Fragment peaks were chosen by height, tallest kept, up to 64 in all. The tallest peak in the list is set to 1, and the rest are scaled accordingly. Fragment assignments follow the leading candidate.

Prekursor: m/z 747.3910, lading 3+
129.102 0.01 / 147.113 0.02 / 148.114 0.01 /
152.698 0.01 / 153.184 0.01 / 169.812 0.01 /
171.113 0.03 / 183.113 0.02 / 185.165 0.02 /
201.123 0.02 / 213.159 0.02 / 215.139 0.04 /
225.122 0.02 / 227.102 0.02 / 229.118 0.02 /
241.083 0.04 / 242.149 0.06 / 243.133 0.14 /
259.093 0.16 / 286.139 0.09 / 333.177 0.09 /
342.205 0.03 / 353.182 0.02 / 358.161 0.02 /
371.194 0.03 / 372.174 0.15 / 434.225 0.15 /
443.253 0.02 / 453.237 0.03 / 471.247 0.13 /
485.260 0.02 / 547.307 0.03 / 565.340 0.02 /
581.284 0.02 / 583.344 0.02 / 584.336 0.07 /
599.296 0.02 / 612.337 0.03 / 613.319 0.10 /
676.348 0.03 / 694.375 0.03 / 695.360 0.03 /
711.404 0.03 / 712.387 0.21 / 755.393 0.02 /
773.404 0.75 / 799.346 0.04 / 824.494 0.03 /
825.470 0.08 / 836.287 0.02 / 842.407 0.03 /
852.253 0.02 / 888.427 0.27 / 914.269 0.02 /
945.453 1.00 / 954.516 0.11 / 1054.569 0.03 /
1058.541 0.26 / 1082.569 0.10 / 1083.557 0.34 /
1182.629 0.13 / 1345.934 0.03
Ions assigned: y1-H2O (129.102) | y1 (147.113) | internal-LG (171.113) | internal-VL-CO (185.165) | internal-EV-CO (201.123) | internal-VL (213.159) | a2 (215.139) | b2-H2O (225.122) | internal-PE (227.102) | internal-EV (229.118) | internal-Q(deam)E-H2O (241.083) | internal-LQ (242.149) | b2 (243.133) | internal-Q(deam)E (259.093) | internal-LGD (286.139) | y3 (333.177) | internal-VLE (342.205) | internal-ELQ-H2O (353.182) | internal-EEV (358.161) | internal-ELQ (371.194) | b3 (372.174) | y4 (434.225) | internal-VLEE (471.247) | b4 (485.260) | y5 (547.307) | b5 (613.319) | y6 (676.348) | b6-H2O (694.375) | b6-NH3 (695.360) | b6 (712.387) | y7-H2O (755.393) | y7 (773.404) | b7 (825.470) | y8 (888.427) | y9 (945.453) | b8 (954.516) | y10 (1058.541) | b9 (1083.557) | b10 (1182.629)
Candidate: LQ(deam)ELQVLEEVLGDPELTGEK
Probability correct: 75%
Other candidates: LQELQ(deam)VLEEVLGDPELTGEK (20%)
Organism: Homo sapiens | Observed mass: 2239.151 Da

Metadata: The biological source of the sample is Homo sapiens. Cleavage enzyme: trypsin. Fragmentation by HCD.